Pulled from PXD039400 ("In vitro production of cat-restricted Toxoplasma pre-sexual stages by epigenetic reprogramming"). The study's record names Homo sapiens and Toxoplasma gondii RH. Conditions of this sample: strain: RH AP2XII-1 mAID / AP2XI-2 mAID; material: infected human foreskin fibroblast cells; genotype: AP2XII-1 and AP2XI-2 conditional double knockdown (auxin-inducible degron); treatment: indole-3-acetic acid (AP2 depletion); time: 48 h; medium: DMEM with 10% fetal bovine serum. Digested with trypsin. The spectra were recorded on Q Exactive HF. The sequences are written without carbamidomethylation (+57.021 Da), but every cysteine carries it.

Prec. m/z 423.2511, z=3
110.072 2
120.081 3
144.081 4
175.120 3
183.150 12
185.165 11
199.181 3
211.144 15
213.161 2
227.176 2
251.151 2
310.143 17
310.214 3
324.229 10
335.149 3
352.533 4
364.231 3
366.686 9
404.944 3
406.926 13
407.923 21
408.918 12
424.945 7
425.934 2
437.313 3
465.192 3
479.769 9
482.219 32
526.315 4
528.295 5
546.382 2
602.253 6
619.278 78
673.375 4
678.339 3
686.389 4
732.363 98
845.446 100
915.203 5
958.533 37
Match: LVPLLLHFCR (0.99)
Mods: only the fixed ones
Calculated mass: 1266.7271 Da
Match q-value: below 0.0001
Protein's organism: Toxoplasma gondii
Measured neutral mass: 1266.731 Da
Order not fixed by the main ion series: L1-V2
Fragment annotation: 175.120 (y1 +R) | 335.149 (y2 +C) | 482.219 (y3 +F) | 619.278 (y4 +H) | 310.143 (y4++) | 732.363 (y5 +L) | 366.686 (y5++) | 845.446 (y6 +L) | 958.533 (y7 +L) | 479.769 (y7++) | 528.295 (y8++ +P) | 352.533 (y8+++) | 213.161 (b2 +LV) | 310.214 (b3 +P) | 465.192 (y3-NH3) | 602.253 (y4-NH3) | 185.165 (a2) | 183.150 (internal-PL-CO) | 199.181 (internal-LL-CO) | 211.144 (internal-PL) | 227.176 (internal-LL) | 251.151 (internal-LH) | 324.229 (internal-PLL) | 437.313 (internal-PLLL) | 110.072 (immonium H) | 120.081 (immonium F)